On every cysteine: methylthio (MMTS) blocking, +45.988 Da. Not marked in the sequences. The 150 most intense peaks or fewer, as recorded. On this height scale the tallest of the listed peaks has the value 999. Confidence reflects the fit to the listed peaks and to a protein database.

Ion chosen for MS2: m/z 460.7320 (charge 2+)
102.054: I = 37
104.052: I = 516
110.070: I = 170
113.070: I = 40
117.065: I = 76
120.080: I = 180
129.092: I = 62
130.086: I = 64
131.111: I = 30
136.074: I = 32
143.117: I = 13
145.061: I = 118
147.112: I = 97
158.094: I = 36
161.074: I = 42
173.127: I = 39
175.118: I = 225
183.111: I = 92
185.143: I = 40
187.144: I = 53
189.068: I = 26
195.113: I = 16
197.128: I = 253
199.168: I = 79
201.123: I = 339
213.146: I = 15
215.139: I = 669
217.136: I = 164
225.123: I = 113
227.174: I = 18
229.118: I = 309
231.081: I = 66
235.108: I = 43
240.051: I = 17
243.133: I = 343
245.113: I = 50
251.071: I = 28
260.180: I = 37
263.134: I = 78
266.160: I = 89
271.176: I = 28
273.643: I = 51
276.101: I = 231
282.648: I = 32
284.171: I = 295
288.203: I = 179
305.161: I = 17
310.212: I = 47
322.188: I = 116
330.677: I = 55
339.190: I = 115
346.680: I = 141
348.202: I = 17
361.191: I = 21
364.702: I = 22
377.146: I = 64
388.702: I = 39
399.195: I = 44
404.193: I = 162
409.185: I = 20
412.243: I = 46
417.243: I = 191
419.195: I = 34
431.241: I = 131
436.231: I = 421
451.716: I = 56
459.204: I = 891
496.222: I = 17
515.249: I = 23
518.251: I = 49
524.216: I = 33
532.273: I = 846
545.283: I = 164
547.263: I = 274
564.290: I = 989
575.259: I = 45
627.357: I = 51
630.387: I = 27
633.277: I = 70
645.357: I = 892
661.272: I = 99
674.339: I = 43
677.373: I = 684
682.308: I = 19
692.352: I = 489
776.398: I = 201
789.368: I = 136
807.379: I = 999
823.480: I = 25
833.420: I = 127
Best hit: SGMIDELR
Assignment confidence: 0.90
Chemical formula: C37H65N11O14S
Precursor mass error: +6.7 ppm
Matched intensity: 26%
Backbone bonds with an ion: 7 of 7
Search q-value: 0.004
Protein match: SCP domain-containing protein (HPBE_LOCUS18984, A0A183GAE5)
Protein positions: 130-137
Organism: Heligmosomoides polygyrus
Precursor neutral mass: 919.449 Da
Ion assignments: 645.357 [y5], 532.273 [y4], 104.052 [imm M], 276.101 [b3], 175.118 [y1], 776.398 [y6], 417.243 [y3], 288.203 [y2], 833.420 [y7], 145.061 [b2], 117.065 [a2], 388.702 [y6++], 102.054 [imm E], 158.094 [y1-NH3], 271.176 [y2-NH3], 515.249 [y4-NH3]
Likely also present: IDFNFHK/2 at m/z 460.73, with 147.112 [y1], 229.118 [b2], 284.171 [y2], 431.241 [y3], 545.283 [y4], 692.352 [y5], 807.379 [y6]

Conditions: Sample source (organism): Heligmosomoides polygyrus bakeri. Conditions of this sample: material: excretory-secretory products; time: L4 stage (6 days post infection). Enzyme used for proteolysis: trypsin. Spectrometer: LTQ Orbitrap Elite.